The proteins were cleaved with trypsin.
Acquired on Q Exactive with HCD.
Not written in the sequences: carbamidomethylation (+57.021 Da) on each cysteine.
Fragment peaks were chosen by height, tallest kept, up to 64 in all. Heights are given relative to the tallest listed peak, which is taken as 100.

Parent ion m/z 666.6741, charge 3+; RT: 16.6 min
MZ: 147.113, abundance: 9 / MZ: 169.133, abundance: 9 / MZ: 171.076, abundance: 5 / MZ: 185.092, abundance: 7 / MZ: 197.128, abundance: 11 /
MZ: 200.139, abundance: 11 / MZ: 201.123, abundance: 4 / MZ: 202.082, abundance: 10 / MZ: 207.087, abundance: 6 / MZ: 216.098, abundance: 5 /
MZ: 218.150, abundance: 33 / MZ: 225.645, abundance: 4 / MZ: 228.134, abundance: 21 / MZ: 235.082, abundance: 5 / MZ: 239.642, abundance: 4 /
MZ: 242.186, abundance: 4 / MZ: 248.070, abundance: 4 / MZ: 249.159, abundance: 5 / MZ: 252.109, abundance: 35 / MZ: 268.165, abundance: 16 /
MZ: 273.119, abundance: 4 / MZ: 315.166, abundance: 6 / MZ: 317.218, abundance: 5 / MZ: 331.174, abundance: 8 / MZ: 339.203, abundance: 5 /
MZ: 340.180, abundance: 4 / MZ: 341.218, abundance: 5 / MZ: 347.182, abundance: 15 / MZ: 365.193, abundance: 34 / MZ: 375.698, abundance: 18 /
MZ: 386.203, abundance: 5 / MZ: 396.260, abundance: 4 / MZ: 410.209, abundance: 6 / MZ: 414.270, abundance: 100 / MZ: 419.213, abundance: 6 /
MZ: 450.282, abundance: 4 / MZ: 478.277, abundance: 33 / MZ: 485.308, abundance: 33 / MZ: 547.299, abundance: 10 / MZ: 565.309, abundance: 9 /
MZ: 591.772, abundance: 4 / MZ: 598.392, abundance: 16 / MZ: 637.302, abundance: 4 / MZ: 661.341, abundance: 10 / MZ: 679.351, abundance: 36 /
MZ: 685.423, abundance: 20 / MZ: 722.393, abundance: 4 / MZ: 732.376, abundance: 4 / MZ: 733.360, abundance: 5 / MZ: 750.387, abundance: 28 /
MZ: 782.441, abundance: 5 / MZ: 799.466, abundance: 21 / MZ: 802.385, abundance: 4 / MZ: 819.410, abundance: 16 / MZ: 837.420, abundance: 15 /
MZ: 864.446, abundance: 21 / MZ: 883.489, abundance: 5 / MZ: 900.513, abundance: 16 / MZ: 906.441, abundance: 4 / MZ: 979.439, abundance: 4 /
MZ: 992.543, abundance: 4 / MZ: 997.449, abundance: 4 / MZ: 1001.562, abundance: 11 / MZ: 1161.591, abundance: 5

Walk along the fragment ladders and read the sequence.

The precursor at m/z 666.6741, charge 3+, has a neutral mass of 1997.000 Da.

y series (read from the C-terminus; start 19.018, water plus a proton):
y1 147.113: +128.095 = K
y2 218.150: +71.037 = A
y3 317.218: +99.068 = V
y4 414.270: +97.052 = P
y5 485.308: +71.038 = A
y6 598.392: +113.084 = L/I
y7 685.423: +87.031 = S
y8 799.466: +114.043 = N
y9 900.513: +101.047 = T
y10 1001.562: +101.049 = T
y11 1161.591: +160.029 = C(+57.02)
The last y ion falls 836.42 short of MH+, which corresponds to an open gap

b ions, from the N-terminus, starting at a proton (1.007):
b2 252.109: +251.102 = maybe H + N; order not shown
b3 365.193: +113.084 = L/I
b4 478.277: +113.084 = L/I
b5 565.309: +87.032 = S
b6 679.351: +114.042 = N
b7 750.387: +71.036 = A
b8 837.420: +87.033 = S
b9 997.449: +160.029 = C(+57.02)

Combined: [251.102]LLSNASCTTNSLAPVAK. These steps give only the mass of each gap. L = Leu or Ile.

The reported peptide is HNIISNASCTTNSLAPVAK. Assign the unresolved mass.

The gap of 251.102 is HN, calculated 251.102.
Calculated mass 1997.000 Da; observed 1997.000 Da.

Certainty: 0.99
Fragment matches: y1 (147.113), int PV-CO (169.133), int PV (197.128), y2-H2O (200.139), y2-NH3 (201.123), int SN (202.082), int TN (216.098), y2 (218.150), int NI (228.134), b2-NH3 (235.082), b4++ (239.642), int SC (248.070), b2 (252.109), int APV (268.165), int SNA (273.119), int ISN (315.166), y3 (317.218), b6-H2O++ (331.174), int APVA (339.203), b6++ (340.180), int NII (341.218), b3-H2O (347.182), b3 (365.193), b7++ (375.698), int ISNA (386.203), y4-H2O (396.260), b8-H2O++ (410.209), y4 (414.270), b8++ (419.213), a4 (450.282), b4 (478.277), y5 (485.308), b5-H2O (547.299), b5 (565.309), y6 (598.392), b6-H2O (661.341), b6 (679.351), y7 (685.423), a7 (722.393), b7-H2O (732.376), b7-NH3 (733.360), b7 (750.387), y8-NH3 (782.441), y8 (799.466), b8-H2O (819.410), b8 (837.420), y9-NH3 (883.489), y9 (900.513), b9-H2O (979.439), b9 (997.449), y10 (1001.562), y11 (1161.591)